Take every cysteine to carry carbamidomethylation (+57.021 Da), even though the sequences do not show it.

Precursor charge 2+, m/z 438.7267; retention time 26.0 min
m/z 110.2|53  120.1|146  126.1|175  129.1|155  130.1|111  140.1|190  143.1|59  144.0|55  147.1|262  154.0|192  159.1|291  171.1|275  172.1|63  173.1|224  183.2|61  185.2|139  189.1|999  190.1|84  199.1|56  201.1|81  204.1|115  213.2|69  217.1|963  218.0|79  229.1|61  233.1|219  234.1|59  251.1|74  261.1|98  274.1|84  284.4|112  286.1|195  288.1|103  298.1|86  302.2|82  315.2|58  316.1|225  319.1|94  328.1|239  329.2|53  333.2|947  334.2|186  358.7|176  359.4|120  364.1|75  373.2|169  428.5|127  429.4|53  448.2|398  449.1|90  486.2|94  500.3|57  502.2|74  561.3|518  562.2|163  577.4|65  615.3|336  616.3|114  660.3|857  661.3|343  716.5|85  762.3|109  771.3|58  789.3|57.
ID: SEVLDWK - very strong, 99%
Modified residues: none | Chemical formula: C40H61N9O13 | Monoisotopic mass: 875.4389 Da | Intensity explained: 55% | Backbone bonds with an ion: 6 of 6 | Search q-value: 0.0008 | Protein match: Exostosin-2 (EXT2, Q93063) | Residues: 353-359 | Organism: Homo sapiens | Observed mass: 875.439 Da | Peptide ends: one end was not made by the enzyme
Assigned peaks: y1 (147.1); y2 (333.2); y3 (448.2); y4 (561.3); y5 (660.3); y6 (789.3); b2 (217.1); b3 (316.1); y1-H2O (129.1); y2-H2O (315.2); y6-H2O (771.3); b2-H2O (199.1); b3-H2O (298.1); a2 (189.1); a3 (288.1); imm. W (159.1); y3 13C (449.1); y4 13C (562.2); y5 13C (661.3)

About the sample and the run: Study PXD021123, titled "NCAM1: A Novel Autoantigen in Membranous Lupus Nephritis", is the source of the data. Organism(s): Homo sapiens. Sample conditions: material: frozen kidney biopsy tissue; extract: IgG co-immunoprecipitation (protein G beads). Peptides were generated by digestion with trypsin. The measurements used Orbitrap Fusion Lumos as the mass spectrometer and HCD for fragmentation. Fragment m/z values are accurate only to about 0.5.